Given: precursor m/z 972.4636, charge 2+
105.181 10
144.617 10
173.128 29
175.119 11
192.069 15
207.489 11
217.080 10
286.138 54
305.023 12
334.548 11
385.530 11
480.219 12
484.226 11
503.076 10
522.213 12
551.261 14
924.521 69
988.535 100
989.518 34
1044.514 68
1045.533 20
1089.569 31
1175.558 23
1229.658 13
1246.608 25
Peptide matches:
* SIDTSM(ox)GFTPLAGVAM(ox)GTR	fairly confident
Precursor error: -0.1 ppm; Explained intensity: 45%; Bond coverage: 5 of 18; Protein's organism: Bacillus subtilis
Fragment assignments: 173.128 a2; 175.119 y1; 480.219 y4; 551.261 y5; 924.521 y10-CH4SO; 988.535 y10; 1089.569 y11; 1229.658 y13-CH4SO

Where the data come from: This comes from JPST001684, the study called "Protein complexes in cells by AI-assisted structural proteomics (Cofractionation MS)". Sample from Bacillus subtilis subsp. subtilis str. 168. Sample conditions: strain: 168. Protein digestion was performed with trypsin. Data were collected on Q Exactive.